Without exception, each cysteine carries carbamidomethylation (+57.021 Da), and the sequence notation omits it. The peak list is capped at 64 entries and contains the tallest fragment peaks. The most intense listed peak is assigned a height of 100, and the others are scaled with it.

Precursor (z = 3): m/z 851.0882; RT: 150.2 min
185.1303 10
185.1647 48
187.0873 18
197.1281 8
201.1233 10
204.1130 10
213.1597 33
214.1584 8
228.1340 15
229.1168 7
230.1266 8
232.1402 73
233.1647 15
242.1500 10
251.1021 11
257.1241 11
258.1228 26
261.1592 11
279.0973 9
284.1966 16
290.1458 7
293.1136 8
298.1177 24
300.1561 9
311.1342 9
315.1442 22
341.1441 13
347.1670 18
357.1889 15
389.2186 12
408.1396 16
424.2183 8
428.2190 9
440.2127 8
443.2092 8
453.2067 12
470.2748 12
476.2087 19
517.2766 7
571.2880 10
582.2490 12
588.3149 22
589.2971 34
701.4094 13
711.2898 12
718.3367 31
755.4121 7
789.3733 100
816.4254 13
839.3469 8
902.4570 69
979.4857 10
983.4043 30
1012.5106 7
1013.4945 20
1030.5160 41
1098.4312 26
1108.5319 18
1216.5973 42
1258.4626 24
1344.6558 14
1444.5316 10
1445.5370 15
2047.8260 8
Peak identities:
m/z 232.14: y2
m/z 347.17: y3
m/z 476.21: y4
m/z 589.30: y5
m/z 718.34: y6
m/z 789.37: y7
m/z 902.46: y8
m/z 1030.52: y9
m/z 1216.60: y10
m/z 1344.66: y11
m/z 261.16: b2
m/z 389.22: b3
m/z 517.28: b4
m/z 588.31: b5
m/z 816.43: b7
m/z 979.49: b8
m/z 1108.53: b9
m/z 1012.51: y9-H2O
m/z 1013.49: y9-NH3
m/z 571.29: b5-NH3
m/z 233.16: a2
m/z 185.13: int(AI)
m/z 201.12: int(ID-CO)
m/z 228.13: int(VQ)
m/z 229.12: int(ID)
m/z 242.15: int(LQ)
m/z 251.10: int(DY-CO)
m/z 257.12: int(QQ)
m/z 279.10: int(DY)
m/z 293.11: int(YE)
m/z 300.16: int(AID)
m/z 315.14: int(QW)
m/z 408.14: int(DYE)
Top hit: FLQQAIDYEVQWQIAEIEDGR
Posterior probability: 0.99
Modifications: none
Chemical formula: C115H171N29O37
Theoretical neutral mass: 2550.2391 Da
Precursor error: +1.5 ppm
Share of listed intensity explained: 61%
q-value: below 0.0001
Source protein: Aspartyl/glutamyl-tRNA(Asn/Gln) amidotransferase subunit B (gatB, Q1LSE4)
Location: 225-245
Neutral mass: 2550.243 Da
Residues the ladder does not order: F1-L2, I6-D7, G20-R21
Likely co-fragmented peptide: LVAWVADIAALTKPDQVYWCDGSQEEYDR, charge 4, m/z 850.41; its peaks: b2 213.16, b3 284.20, y2 290.15, y3 453.21, b4 470.27, y4 582.25, y5 711.29, b7 755.41, y6 839.35, y8 983.40, y9 1098.43, y10 1258.46

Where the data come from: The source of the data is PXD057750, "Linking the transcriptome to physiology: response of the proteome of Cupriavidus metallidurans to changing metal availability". Sample organism: Cupriavidus metallidurans CH34. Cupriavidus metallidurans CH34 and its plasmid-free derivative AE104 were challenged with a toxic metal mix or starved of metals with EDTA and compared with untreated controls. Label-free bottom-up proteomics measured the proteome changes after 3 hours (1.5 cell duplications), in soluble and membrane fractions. Recorded for this sample: medium: Tris-buffered mineral salt medium with sodium gluconate. Digested with trypsin. The instrument in this experiment was Orbitrap Exploris 480; ions were fragmented by HCD.